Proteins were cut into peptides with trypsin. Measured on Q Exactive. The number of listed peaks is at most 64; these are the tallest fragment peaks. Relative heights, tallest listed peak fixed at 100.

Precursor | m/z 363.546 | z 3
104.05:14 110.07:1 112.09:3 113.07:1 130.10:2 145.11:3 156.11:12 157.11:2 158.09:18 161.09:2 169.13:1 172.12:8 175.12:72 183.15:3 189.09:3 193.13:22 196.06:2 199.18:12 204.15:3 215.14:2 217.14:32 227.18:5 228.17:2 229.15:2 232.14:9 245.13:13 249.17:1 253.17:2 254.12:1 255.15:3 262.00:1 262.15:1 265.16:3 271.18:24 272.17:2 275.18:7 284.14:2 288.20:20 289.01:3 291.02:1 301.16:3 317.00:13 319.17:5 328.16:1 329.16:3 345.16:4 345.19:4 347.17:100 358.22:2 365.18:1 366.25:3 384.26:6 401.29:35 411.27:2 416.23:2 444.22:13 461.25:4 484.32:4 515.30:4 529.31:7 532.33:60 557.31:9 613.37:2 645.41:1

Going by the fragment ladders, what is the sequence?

The 3+ precursor ion, m/z 363.546, has neutral mass 1087.616 Da.

y series, C-terminal residue first, counted from water plus a proton (19.018):
y1 175.12: +156.10 = R
y2 288.20: +113.08 = L/I
y3 401.29: +113.09 = L/I
y4 532.33: +131.04 = M
y5 645.41: +113.08 = L/I
Interval from the last y ion to the full peptide (MH+): 443.21 = unidentified residues

Stepping through the b ions from the N-terminus, beginning from a proton (1.007):
b1 232.14: +231.13 = S with the terminal +144.10
b2 347.17: +115.03 = D
b3 444.22: +97.05 = P
b4 557.31: +113.09 = L/I

Matched peptide: [iTRAQ4plex]-SDPIMLLR. Calculated mass: 1087.618 Da. These steps cannot tell L from I.

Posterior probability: 99%
Ions assigned: 104.05 is immonium M | 112.09 is immonium R-NH3 | 145.11 is tag ion | 157.11 is y1-H2O+ | 158.09 is y1-NH3+ | 175.12 is y1+ | 199.18 is internal-LL-CO | 204.15 is a1+ | 217.14 is internal-IM-CO | 227.18 is internal-LL | 232.14 is b1+ | 245.13 is internal-IM | 271.18 is y2-NH3+ | 288.20 is y2+ | 319.17 is a2+ | 329.16 is b2-H2O+ | 347.17 is b2+ | 358.22 is internal-IML | 384.26 is y3-NH3+ | 401.29 is y3+ | 416.23 is a3+ | 444.22 is b3+ | 515.30 is y4-NH3+ | 529.31 is a4+ | 532.33 is y4+ | 557.31 is b4+ | 645.41 is y5+